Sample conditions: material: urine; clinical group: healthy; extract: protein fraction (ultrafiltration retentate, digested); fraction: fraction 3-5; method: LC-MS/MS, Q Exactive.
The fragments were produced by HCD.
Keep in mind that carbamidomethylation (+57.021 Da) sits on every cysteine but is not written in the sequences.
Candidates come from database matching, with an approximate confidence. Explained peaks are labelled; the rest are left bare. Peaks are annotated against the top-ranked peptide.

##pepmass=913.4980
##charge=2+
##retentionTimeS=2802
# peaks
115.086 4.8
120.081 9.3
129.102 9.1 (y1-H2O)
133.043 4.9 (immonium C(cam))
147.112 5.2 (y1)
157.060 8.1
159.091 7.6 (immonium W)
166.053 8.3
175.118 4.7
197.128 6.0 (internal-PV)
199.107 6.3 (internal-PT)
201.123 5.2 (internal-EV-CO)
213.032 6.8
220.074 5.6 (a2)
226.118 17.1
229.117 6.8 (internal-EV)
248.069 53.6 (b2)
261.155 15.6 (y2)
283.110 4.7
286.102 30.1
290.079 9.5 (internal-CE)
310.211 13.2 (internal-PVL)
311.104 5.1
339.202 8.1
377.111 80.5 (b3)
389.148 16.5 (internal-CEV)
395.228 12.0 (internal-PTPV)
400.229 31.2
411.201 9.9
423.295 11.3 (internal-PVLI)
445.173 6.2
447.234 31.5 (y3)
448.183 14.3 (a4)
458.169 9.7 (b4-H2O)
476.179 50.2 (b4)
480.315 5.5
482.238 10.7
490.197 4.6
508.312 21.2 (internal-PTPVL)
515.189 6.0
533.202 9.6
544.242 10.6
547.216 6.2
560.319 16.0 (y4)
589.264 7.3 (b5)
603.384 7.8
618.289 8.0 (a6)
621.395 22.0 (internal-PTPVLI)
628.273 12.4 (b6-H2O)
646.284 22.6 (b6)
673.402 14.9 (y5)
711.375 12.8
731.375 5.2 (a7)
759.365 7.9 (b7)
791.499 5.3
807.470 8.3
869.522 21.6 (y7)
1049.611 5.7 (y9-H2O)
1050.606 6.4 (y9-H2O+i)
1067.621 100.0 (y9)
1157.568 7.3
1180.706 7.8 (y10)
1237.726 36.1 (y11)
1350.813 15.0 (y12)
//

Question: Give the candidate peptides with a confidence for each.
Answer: SCEVIGIPTPVLIWNK (prob. 99%)

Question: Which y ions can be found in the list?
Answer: y1, y2, y3, y4, y5, y7, y9, y10, y11 and y12.

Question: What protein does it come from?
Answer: Insulin-like growth factor-binding protein 7 (IGFBP7, Q16270), residues 180 to 195.